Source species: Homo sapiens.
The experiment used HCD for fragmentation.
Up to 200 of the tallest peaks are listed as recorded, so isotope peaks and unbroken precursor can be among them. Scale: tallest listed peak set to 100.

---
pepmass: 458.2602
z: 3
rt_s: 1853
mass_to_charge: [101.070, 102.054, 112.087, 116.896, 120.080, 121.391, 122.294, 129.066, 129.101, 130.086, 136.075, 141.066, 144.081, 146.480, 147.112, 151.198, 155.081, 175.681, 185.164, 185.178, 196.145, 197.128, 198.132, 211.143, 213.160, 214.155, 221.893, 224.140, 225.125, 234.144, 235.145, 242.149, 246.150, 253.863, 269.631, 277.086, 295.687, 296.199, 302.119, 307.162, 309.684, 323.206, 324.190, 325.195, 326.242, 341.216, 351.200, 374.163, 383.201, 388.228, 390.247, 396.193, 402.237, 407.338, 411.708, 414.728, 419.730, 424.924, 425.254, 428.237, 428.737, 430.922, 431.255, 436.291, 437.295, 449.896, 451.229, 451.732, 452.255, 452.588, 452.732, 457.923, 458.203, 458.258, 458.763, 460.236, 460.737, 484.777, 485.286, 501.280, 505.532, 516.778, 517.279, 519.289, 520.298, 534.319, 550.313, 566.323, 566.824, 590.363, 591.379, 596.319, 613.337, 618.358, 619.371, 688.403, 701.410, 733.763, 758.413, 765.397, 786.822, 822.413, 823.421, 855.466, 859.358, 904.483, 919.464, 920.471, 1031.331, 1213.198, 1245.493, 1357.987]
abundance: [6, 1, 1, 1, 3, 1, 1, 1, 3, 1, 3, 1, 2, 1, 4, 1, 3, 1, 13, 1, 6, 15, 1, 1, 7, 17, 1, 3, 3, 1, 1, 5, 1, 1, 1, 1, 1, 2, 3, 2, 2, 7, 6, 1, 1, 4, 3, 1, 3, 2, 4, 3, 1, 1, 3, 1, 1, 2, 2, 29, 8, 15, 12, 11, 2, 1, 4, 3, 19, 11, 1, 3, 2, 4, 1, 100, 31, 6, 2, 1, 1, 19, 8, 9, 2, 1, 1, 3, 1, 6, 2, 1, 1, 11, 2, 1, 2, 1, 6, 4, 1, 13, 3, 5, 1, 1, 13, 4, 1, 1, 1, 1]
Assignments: [(147.112, "y1 +K"), (234.144, "y2 +S"), (390.247, "y3 +R"), (519.289, "y4 +E"), (618.358, "y5 +V"), (309.684, "y5++"), (765.397, "y6 +M[Oxidation]"), (383.201, "y6++"), (822.413, "y7 +G"), (411.708, "y7++"), (919.464, "y8 +P"), (460.236, "y8++"), (516.778, "y9++ +L"), (566.323, "y10++ +V"), (242.149, "b2 +QL"), (341.216, "b3 +V"), (129.101, "y1-H2O"), (130.086, "y1-NH3"), (501.280, "y4-H2O"), (351.200, "y6-CH4SO++"), (758.413, "y7-CH4SO"), (855.466, "y8-CH4SO"), (428.237, "y8-CH4SO++"), (451.229, "y8-H2O++"), (484.777, "y9-CH4SO++"), (224.140, "b2-H2O"), (225.125, "b2-NH3"), (323.206, "b3-H2O"), (324.190, "b3-NH3"), (436.291, "b4-H2O"), (534.319, "b5-NH3"), (590.363, "b6-H2O"), (101.070, "a1"), (214.155, "a2"), (452.255, "parent-H2O+++"), (458.258, "parent+++"), (155.081, "internal-PG"), (185.164, "internal-LV-CO"), (211.143, "internal-LP"), (213.160, "internal-LV"), (302.119, "internal-PGM[Oxidation]"), (326.242, "internal-LVL"), (102.054, "immonium E"), (112.087, "immonium R-NH3"), (325.195, "b3-NH3 M+1"), (428.737, "y8-CH4SO++ M+1"), (437.295, "b4-H2O M+1"), (451.732, "y8-H2O++ M+1"), (452.588, "parent-H2O+++ M+1"), (460.737, "y8++ M+1"), (517.279, "y9++ M+1"), (566.824, "y10++ M+1"), (823.421, "y7 M+1"), (920.471, "y8 M+1")]
Peptide call: QLVLPGM[Oxidation]VERSK
Conf.: 99%
Next best: none in contention
Formula: C59H105N17O18S; Calculated mass: 1371.7544 Da; Share of listed intensity explained: 79%; Bonds covered: 10 of 11; Precursor neutral mass: 1371.759 Da; Order not shown by the fragments: Q1-L2